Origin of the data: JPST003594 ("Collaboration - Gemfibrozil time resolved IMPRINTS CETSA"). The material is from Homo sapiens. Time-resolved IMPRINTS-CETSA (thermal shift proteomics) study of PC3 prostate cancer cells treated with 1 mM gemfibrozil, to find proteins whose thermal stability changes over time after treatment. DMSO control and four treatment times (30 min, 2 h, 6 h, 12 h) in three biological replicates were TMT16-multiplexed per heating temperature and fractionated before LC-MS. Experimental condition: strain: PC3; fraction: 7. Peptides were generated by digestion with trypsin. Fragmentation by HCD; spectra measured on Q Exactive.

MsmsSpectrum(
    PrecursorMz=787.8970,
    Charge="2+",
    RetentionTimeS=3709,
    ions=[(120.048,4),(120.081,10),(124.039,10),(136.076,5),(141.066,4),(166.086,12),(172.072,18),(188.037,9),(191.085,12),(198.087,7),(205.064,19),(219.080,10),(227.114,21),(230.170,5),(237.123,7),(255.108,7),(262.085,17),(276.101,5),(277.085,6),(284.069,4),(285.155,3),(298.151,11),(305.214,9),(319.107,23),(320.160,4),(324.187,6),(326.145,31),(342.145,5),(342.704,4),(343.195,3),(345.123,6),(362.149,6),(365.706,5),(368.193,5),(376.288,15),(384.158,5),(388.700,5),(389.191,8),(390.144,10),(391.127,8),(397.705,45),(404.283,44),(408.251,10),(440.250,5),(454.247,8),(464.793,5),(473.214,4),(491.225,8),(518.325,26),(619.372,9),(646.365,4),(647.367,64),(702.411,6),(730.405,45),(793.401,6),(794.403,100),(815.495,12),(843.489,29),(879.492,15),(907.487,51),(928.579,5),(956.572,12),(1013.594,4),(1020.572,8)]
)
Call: (tmtpro)-VNEM(ox)IIGGGMAY
Certainty: 99%
Mods: a TMTpro tag on the N-terminus and oxidation on M4; Formula: C62[13C]7H112N14[15N]2O21S2; Error: -0.7 ppm; From protein: Phosphoglycerate kinase 2 (PGK2, P07205); Position in protein: 231-242; Species: Homo sapiens; Peptide ends: one end was not made by the enzyme; Residues the ladder does not order: M10-Y12
Marked peaks:
| m/z | ion |
|---|---|
| 136.076 | imm Y |
| 172.072 | int(GGG) |
| 285.155 | int(IGGG) |
| 305.214 | whole tag |
| 376.288 | a(1) |
| 384.158 | y(3) |
| 391.127 | int(NEM(ox)) |
| 404.283 | b(1) |
| 518.325 | b(2) |
| 619.372 | a(3) |
| 647.367 | b(3) |
| 730.405 | b(4)-CH4SO |
| 794.403 | b(4) |
| 843.489 | b(5)-CH4SO |
| 879.492 | a(5) |
| 907.487 | b(5) |
| 956.572 | b(6)-CH4SO |
| 1013.594 | b(7)-CH4SO |
| 1020.572 | b(6) |